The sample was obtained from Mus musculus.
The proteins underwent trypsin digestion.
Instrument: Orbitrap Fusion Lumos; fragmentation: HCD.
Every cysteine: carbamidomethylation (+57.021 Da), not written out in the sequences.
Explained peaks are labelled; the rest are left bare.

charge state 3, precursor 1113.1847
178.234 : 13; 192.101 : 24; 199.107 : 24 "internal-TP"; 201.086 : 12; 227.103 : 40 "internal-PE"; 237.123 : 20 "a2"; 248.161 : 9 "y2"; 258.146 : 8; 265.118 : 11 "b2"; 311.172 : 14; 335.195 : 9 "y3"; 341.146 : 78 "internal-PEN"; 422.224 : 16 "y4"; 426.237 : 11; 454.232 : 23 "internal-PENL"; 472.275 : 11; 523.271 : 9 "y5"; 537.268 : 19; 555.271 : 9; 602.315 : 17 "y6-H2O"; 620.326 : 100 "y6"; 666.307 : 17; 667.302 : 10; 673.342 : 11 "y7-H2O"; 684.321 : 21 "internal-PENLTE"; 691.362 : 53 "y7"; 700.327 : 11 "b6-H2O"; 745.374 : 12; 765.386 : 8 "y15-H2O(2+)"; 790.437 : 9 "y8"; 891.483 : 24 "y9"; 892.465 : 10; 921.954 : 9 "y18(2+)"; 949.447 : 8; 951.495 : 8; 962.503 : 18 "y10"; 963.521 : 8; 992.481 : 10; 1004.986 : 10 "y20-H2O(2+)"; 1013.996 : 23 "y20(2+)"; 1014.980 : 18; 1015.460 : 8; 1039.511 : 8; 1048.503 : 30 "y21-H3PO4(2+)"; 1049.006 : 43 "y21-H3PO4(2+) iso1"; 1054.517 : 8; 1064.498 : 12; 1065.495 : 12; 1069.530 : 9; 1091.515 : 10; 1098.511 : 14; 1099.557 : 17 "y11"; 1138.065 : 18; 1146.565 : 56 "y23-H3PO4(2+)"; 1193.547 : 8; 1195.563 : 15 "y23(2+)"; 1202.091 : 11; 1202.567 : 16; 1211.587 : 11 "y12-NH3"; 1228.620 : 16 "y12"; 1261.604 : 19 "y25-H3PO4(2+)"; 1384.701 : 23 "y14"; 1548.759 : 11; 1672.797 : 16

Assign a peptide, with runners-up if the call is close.
YTPENLTEPVS(+79.97)PSASHYGVEHATVAPTSSTK (0.90); else YTPENLTEPVSPS(+79.97)ASHYGVEHATVAPTSSTK (0.05)
These differ only in where the modification sits.

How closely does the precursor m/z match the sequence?
By calculation the m/z is 1113.1802, which means an error of +4.0 ppm.

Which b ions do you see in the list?
b2.

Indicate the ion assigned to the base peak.
m/z 620.326 is identified as y6, representing the last 6 residues (PTSSTK), charge 1+.